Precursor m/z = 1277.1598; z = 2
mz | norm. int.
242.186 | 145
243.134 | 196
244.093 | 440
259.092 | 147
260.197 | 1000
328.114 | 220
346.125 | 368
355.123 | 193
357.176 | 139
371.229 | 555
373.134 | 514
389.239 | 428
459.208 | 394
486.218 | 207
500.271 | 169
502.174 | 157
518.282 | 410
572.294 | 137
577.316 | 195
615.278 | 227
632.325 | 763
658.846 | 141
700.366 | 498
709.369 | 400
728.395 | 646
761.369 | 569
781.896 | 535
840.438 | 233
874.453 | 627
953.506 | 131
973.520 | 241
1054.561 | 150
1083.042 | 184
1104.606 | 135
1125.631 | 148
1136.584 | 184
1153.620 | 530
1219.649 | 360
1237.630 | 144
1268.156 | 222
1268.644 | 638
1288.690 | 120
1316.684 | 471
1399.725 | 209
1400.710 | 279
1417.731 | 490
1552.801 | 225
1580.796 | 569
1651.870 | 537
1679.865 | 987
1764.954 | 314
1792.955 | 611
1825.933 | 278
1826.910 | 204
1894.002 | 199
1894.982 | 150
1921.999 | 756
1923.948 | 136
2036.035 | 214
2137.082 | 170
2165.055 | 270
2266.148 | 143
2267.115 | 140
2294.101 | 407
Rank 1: DTELIRPQTVYTYVLENEELK, confident, 99%
Modified residues: none
Chemical formula: C114H181N27O39
Calculated monoisotopic mass: 2552.3010 Da
Precursor error: +1.6 ppm
Bonds covered: 17 of 20
Source protein: Vitellogenin-2 (vit-2, P05690)
Position in protein: 231-251
Protein's organism: Caenorhabditis elegans
Measured neutral mass: 2552.305 Da
What each peak is:
y2-H2O 242.186
internal EL 243.134
internal EN 244.093
internal EE 259.092
y2 260.197
b3-H2O 328.114
b3 346.125
internal ENE-H2O 355.123
internal LEN 357.176
y3-H2O 371.229
internal ENE 373.134
y3 389.239
b4 459.208
internal LENE 486.218
y4-H2O 500.271
internal ENEE 502.174
y4 518.282
b5 572.294
b10(2+) 577.316
y5 632.325
b11(2+) 658.846
b12-H2O(2+) 700.366
b12(2+) 709.369
b6 728.395
y6 761.369
b13-H2O(2+) 781.896
b14(2+) 840.438
y7 874.453
b8 953.506
y8 973.520
b9 1054.561
b18(2+) 1083.042
y18(2+) 1104.606
a10 1125.631
y9 1136.584
b10 1153.620
y20(2+) 1219.649
y10 1237.630
p-H2O(2+) 1268.156
p-NH3(2+) 1268.644
a11 1288.690
b11 1316.684
b12-H2O 1399.725
b12 1417.731
a13 1552.801
b13 1580.796
a14 1651.870
b14 1679.865
a15 1764.954
b15 1792.955
y15 1825.933
a16 1894.002
b16 1921.999
b17 2036.035
b19 2294.101

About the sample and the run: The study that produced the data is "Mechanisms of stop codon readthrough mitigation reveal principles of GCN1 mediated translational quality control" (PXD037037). Organisms in this study: Caenorhabditis elegans and Homo sapiens. Digestion: trypsin. Setup: Q Exactive HF, HCD.